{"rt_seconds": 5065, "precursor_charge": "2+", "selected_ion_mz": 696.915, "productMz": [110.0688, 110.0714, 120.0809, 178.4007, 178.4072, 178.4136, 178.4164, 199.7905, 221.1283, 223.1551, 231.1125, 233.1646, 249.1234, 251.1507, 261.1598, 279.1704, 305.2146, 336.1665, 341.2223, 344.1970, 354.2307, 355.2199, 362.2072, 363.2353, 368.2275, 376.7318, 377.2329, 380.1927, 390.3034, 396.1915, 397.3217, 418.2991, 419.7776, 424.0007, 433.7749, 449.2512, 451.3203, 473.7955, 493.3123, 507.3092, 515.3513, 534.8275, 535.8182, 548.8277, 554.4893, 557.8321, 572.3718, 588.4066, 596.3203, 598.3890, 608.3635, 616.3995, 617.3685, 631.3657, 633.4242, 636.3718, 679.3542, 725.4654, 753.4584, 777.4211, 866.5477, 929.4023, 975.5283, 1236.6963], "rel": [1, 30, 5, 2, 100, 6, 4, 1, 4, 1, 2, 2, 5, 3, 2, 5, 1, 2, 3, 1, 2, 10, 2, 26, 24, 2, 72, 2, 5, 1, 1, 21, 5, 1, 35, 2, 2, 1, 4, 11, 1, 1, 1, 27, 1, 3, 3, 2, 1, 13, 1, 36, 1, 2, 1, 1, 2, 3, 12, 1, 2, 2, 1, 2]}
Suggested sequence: [TMTpro]-IPTHLFTFI
P(correct): 0.99
Lower-ranked matches: none
Formula: C63[13C]7H106N12[15N]2O15
Theoretical neutral mass: 1391.8138 Da
Explained intensity: 63%
Backbone bonds with an ion: 8 of 8
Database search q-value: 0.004
Taxon: Homo sapiens
Neutral mass: 1391.815 Da
Termini: one end was not made by the enzyme
Assigned peaks: 110.0714 (imm H) | 120.0809 (imm F) | 221.1283 (int(FT-CO)) | 223.1551 (int(HL-CO)) | 231.1125 (int(FT-H2O)) | 249.1234 (int(FT)) | 251.1507 (int(HL)) | 261.1598 (y2-H2O) | 279.1704 (y2) | 305.2146 (cleaved tag) | 336.1665 (int(PTH)) | 362.2072 (y3-H2O) | 368.2275 (b4-H2O++) | 377.2329 (b4++) | 390.3034 (a1) | 396.1915 (int(FTF)) | 418.2991 (b1) | 433.7749 (b5++) | 449.2512 (int(PTHL)) | 507.3092 (b6++) | 515.3513 (b2) | 548.8277 (b7-H2O++) | 557.8321 (b7++) | 588.4066 (a3) | 596.3203 (int(PTHLF)) | 598.3890 (b3-H2O) | 616.3995 (b3) | 631.3657 (b8++) | 725.4654 (a4) | 753.4584 (b4) | 866.5477 (b5) | 975.5283 (y8)

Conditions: Sample from Homo sapiens. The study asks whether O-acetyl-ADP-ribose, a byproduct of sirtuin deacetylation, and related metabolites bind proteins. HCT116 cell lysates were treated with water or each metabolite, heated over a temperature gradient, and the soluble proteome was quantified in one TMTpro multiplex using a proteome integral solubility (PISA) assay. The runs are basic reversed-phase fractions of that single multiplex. Sample conditions: strain: HCT116; material: cell lysate; extract: soluble fraction after 48-58 °C heat gradient; multiplexed treatments: water control, O-acetyl-ADP-ribose, ADP-ribose, nicotinamide, NAD, AMP (1 mM each). Cleavage enzyme: trypsin. Recorded with HCD fragmentation (instrument: Orbitrap Fusion Lumos).